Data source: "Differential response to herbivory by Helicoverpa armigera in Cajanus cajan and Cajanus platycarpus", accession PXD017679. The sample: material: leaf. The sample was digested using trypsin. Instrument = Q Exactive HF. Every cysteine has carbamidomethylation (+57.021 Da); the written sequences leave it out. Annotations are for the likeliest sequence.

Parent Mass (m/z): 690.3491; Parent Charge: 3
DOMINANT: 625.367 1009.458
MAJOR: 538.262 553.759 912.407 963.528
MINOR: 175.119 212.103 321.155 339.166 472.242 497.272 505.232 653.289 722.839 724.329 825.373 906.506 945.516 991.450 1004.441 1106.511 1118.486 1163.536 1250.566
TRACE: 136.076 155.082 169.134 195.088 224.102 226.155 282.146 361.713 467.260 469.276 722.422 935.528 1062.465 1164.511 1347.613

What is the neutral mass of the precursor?
Neutral mass: 2068.025 Da; formula: (m/z − 1.00728) × 3.

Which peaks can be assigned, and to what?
{"175.12": "y1", "538.26": "y4", "653.29": "y5", "724.33": "y6", "825.37": "y7", "912.41": "y8", "1009.46": "y9", "505.23": "y9 2+", "1106.51": "y10", "553.76": "y10 2+", "1163.54": "y11", "1250.57": "y12", "1347.61": "y13", "722.84": "y14 2+", "226.16": "b2", "625.37": "b7", "722.42": "b8", "361.71": "b8 2+", "906.51": "b10", "963.53": "b11", "991.45": "y9-H2O", "945.52": "b11-H2O", "935.53": "a11", "155.08": "int(GP)", "282.15": "int(PPS)", "339.17": "int(PPSG)", "497.27": "int(PTGLGA)", "136.08": "Imm-Y"}

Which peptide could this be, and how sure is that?
KPTGLGAPPSGPPSTADAYER
Est. probability: 0.99
Also possible: none

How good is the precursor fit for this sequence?
Theory gives m/z 690.3481; the error is then +1.4 ppm.

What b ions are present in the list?
b2, b7, b8, b10 and b11.